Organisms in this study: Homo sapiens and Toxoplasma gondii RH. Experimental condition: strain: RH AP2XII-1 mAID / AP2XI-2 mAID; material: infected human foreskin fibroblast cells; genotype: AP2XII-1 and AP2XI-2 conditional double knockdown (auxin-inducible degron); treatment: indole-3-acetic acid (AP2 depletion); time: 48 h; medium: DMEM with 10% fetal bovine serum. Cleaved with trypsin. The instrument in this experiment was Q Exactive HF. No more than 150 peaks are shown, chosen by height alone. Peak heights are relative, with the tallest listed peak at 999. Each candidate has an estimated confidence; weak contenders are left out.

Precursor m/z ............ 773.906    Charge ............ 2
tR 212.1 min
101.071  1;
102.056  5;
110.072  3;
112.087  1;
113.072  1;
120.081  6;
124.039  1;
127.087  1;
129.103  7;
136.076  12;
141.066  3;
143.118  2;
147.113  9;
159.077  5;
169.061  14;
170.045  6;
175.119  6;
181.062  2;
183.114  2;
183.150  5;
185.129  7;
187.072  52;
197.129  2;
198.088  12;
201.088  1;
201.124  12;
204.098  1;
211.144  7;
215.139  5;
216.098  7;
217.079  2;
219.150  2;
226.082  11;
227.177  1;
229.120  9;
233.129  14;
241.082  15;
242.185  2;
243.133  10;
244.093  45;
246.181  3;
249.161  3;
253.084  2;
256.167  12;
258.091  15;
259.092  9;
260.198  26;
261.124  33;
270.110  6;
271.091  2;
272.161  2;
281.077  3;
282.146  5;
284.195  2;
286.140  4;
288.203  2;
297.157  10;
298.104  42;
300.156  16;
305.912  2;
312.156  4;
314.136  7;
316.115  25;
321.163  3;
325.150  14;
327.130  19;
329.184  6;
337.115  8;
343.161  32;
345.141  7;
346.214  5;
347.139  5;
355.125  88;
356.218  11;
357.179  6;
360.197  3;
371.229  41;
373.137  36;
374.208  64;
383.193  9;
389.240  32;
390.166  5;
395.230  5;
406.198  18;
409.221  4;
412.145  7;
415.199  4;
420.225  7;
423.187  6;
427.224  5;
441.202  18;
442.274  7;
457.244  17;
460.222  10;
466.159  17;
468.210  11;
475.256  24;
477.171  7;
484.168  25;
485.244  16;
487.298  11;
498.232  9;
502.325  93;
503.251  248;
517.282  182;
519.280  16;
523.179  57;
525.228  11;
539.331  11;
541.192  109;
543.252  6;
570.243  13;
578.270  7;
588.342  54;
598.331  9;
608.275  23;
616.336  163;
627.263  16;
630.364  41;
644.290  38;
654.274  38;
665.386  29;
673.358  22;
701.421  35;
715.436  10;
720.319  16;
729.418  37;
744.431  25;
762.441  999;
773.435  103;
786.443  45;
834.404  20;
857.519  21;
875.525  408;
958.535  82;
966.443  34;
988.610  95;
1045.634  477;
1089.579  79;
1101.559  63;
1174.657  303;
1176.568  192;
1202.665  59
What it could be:
#1 EGGEEGLLPYLEIK (confidence 0.99)
Modifications: none; Explained intensity: 63%; Cleavages seen: 12 of 13; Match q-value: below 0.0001; Measured neutral mass: 1545.797 Da; Order not shown by the fragments: E1-G2
Explained peaks: 147.113 is y1; 260.198 is y2; 389.240 is y3; 502.325 is y4; 665.386 is y5; 762.441 is y6; 875.525 is y7; 988.610 is y8; 1045.634 is y9; 187.072 is b2; 244.093 is b3; 373.137 is b4; 129.103 is y1-H2O; 242.185 is y2-H2O; 371.229 is y3-H2O; 744.431 is y6-H2O; 857.519 is y7-H2O; 169.061 is b2-H2O; 226.082 is b3-H2O; 355.125 is b4-H2O; 484.168 is b5-H2O; 541.192 is b6-H2O; 654.274 is b7-H2O; 102.056 is a1; 159.077 is a2; 216.098 is a3; 345.141 is a4; 183.150 is int. LP-CO; 211.144 is int. LP; 215.139 is int. LE-CO; 227.177 is int. LL; 233.129 is int. PY-CO; 241.082 is int. EE-H2O; 243.133 is int. LE; 259.092 is int. EE; 261.124 is int. PY; 282.146 is int. EGL-H2O; 298.104 is int. GEE-H2O; 300.156 is int. EGL; 316.115 is int. GEE; 356.218 is int. LEI; 374.208 is int. LPY; 406.198 is int. YLE; 503.251 is int. PYLE; 519.280 is int. YLEI; 616.336 is int. PYLEI; 136.076 is Y immonium